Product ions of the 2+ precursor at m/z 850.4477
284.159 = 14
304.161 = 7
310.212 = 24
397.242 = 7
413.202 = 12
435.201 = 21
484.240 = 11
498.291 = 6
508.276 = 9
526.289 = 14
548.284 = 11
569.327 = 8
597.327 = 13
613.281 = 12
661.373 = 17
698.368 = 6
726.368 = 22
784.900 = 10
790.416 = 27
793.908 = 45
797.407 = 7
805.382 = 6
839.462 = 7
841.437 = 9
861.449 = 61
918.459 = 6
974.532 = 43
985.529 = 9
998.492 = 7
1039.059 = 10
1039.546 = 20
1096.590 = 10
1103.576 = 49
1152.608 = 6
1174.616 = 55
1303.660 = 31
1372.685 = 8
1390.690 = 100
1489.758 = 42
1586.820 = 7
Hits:
1. LPVSEAELAELIMER 99%
Chemical formula: C74H126N18O25S; Explained intensity: 93%; Cleavages seen: 13 of 14; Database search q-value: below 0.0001; Protein: TIGR04552 family protein (MXAN_4858, Q1D2V7); Organism: Myxococcus xanthus; Neutral mass: 1698.881 Da
Matched peaks:
ion	m/z
y12	1390.69
y7	861.45
y10	1174.62
y9	1103.58
y14++	793.91
y8	974.53
y13	1489.76
y11	1303.66
y6	790.42
b3	310.21
b7	726.37
y3	435.20
b10	1039.55
y5	661.37
int(PVS)	284.16
b5	526.29
b6	597.33
int(PVSEAE)	613.28
int(PVSE)	413.20
y4	548.28
int(PVSEA)	484.24
y14-H2O++	784.90
b5-H2O	508.28
precursor-H2O++	841.44
y12-H2O	1372.69
a6	569.33
b4	397.24
b8	839.46
y2	304.16
y14	1586.82
a5	498.29
b11	1152.61
a7	698.37

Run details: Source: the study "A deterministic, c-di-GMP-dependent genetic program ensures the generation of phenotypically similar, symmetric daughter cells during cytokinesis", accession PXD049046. The sample was taken from Myxococcus xanthus. The protease here was trypsin. The measurements used Orbitrap Exploris 480 as the mass spectrometer and HCD for fragmentation.